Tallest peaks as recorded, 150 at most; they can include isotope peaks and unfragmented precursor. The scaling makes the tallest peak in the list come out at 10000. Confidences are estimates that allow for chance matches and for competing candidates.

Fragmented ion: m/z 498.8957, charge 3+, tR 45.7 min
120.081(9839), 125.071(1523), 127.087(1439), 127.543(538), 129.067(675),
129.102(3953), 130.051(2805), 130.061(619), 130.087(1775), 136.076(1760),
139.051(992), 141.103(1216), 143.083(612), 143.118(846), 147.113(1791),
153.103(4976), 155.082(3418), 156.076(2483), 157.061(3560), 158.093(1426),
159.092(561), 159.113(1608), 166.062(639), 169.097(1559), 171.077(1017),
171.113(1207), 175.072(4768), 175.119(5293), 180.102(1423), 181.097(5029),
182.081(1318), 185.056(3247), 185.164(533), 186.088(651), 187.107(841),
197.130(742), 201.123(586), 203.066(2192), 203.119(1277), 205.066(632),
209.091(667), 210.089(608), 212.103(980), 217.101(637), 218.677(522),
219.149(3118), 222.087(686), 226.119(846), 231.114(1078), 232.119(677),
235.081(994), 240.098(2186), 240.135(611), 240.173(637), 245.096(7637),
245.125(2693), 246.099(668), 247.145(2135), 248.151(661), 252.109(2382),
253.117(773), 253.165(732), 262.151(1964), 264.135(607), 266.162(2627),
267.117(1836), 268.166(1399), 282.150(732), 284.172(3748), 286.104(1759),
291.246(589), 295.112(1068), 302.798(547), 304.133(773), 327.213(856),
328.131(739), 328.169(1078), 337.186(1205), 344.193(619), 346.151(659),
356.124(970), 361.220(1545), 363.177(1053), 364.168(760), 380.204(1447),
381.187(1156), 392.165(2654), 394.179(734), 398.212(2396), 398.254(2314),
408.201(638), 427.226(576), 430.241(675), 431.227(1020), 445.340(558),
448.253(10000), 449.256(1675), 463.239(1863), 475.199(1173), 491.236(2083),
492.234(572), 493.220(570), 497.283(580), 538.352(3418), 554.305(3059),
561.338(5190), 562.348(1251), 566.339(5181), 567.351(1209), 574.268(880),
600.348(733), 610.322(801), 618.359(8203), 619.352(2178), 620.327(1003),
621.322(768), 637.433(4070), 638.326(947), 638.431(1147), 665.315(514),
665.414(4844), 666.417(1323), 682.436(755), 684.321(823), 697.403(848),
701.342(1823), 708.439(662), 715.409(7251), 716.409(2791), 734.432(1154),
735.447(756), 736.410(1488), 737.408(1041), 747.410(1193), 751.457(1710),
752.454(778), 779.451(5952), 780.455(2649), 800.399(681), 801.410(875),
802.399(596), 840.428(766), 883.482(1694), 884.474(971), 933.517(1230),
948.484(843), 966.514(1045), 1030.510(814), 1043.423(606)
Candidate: DSTPM[Oxidation]FVM[Oxidation]GVNHK (99%)
Formula: C63H99N17O21S2
Error: +0.7 ppm
Explained intensity: 20%
Bond coverage: 7 of 12
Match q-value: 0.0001
Source protein: Glyceraldehyde-3-phosphate dehydrogenase (gapA, B4EXT7)
Taxon: Proteus mirabilis
Measured neutral mass: 1493.665 Da
Peak assignments: 120.081 -> imm. F, 129.102 -> y1-18, 130.087 -> y1-17, 147.113 -> y1, 175.072 -> a2, 185.056 -> b2-18, 203.066 -> b2, 266.162 -> y2-18, 284.172 -> y2, 286.104 -> b3-18, 380.204 -> y3-18, 381.187 -> y3-17, 398.212 -> y3, 493.220 -> parent-17^3, 497.283 -> y4, 554.305 -> y5, 701.342 -> y6, 736.410 -> y7-64, 737.408 -> y7-64 isotope, 883.482 -> y8-64, 1030.510 -> y9-64

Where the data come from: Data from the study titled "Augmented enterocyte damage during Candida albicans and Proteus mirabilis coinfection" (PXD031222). Species in the dataset: Candida albicans and Proteus mirabilis HI4320. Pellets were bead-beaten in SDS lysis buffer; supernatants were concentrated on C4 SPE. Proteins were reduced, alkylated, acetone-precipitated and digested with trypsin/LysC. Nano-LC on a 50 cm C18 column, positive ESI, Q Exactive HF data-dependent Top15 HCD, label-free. Cleavage enzyme: trypsin. These spectra were measured on Q Exactive HF.